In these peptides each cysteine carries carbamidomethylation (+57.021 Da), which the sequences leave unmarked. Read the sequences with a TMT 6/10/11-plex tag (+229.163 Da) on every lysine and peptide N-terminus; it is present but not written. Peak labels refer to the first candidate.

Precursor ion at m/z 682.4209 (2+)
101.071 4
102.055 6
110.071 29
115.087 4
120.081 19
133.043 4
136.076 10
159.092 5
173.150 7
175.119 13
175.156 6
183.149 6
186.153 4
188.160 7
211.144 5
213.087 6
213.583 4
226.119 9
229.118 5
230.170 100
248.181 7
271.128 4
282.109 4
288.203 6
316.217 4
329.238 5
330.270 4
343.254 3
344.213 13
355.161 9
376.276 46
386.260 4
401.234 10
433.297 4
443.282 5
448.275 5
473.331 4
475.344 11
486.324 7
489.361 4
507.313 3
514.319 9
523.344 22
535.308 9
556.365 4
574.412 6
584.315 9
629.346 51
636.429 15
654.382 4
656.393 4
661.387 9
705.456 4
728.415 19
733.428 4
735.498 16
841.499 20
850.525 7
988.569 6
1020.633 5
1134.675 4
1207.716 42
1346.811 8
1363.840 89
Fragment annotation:
376.28 → y1
523.34 → y2
636.43 → y3
735.50 → y4
850.53 → y5
1020.63 → y7
344.21 → b1
401.23 → b2
514.32 → b3
629.35 → b4
728.42 → b5
841.50 → b6
988.57 → b7
316.22 → a1
486.32 → a3
1363.84 → precursor
120.08 → imm F
230.17 → intact tag
Rank 1: NGLDVLFK (confidence 99%)
Elemental formula: C58[13C]8H108N12[15N]2O16 | Backbone bonds with an ion: 7 of 7 | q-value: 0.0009 | From protein: Mitochondrial 2-oxoglutarate/malate carrier protein (SLC25A11, Q02978) | Location: 261-268 | Observed mass: 1362.827 Da

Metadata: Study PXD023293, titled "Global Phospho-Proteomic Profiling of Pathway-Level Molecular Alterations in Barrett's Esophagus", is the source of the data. This one is from Homo sapiens. Recorded for this sample: material: esophageal biopsy; multiplexed: Barrett's esophagus, paired adjacent normal and non-Barrett's control biopsies. Proteins were subjected to digestion with trypsin. Source instrument: Q Exactive HF-X. Fragment peaks have been charge-reduced to 1+ wherever their charge could be determined.